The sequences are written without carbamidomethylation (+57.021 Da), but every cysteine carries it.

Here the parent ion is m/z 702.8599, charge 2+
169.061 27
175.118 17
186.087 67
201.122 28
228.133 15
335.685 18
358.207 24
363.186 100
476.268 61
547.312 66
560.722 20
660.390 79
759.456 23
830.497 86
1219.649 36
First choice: GQNGSMAVLAISEK [confident]
Elemental formula: C58H101N17O21S; Calculated monoisotopic mass: 1403.7079 Da; Precursor error: -1.9 ppm; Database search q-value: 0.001; Neutral mass: 1403.705 Da; Stretches of unproven order: G1-Q2, N3-M6, S12-K14
Peak assignments: 169.06 = b2-NH3; 186.09 = b2; 201.12 = int. IS; 363.19 = y3; 476.27 = y4; 547.31 = y5; 660.39 = y6; 759.46 = y7; 830.50 = y8

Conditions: Sample details: organism: Trichodesmium; material: colonies of mixed morphology; setting: open ocean surface, subtropical Atlantic; extract: SDS protein extract, tryptic digest. The proteins had been digested by trypsin. Instrument for these spectra: Q Exactive HF.